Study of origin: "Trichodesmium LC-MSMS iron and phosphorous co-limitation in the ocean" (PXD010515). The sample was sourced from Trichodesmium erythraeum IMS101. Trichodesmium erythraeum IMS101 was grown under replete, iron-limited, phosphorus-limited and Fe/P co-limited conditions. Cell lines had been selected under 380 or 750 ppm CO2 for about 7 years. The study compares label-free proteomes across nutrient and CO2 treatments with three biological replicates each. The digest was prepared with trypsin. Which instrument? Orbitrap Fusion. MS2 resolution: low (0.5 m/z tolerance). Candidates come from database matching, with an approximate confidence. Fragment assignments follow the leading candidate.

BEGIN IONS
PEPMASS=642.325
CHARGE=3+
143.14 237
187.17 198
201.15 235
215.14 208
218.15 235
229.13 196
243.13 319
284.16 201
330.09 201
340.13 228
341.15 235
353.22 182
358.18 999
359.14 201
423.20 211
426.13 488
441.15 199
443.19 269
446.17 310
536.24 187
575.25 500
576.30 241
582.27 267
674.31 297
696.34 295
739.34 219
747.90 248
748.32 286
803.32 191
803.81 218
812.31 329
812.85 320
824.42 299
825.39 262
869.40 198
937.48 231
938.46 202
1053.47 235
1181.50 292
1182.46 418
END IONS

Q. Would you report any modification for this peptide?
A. Negative.

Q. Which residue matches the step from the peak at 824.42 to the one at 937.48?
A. gap=113.06; residue=leucine or isoleucine (L/I); residue mass=113.08

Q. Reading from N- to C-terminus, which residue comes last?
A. Lysine [K].

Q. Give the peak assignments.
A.
358.18	y3
582.27	y5
696.34	y6
824.42	y7
937.48	y8
1181.50	y10
748.32	y13++
812.31	y14++
869.40	y15++
243.13	y2-H2O
340.13	y3-H2O
341.15	y3-NH3
674.31	y12-H2O++
803.32	y14-H2O++
284.16	b3-H2O
739.34	y13-NH3++ or y13-H2O++
359.14	y3 iso1

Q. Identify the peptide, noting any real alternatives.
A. STLEEAIEDIKNSHPNK [confident]

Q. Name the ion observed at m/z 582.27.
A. Peak m/z 582.27 -> y5: the last 5 residues (SHPNK), charge 1+.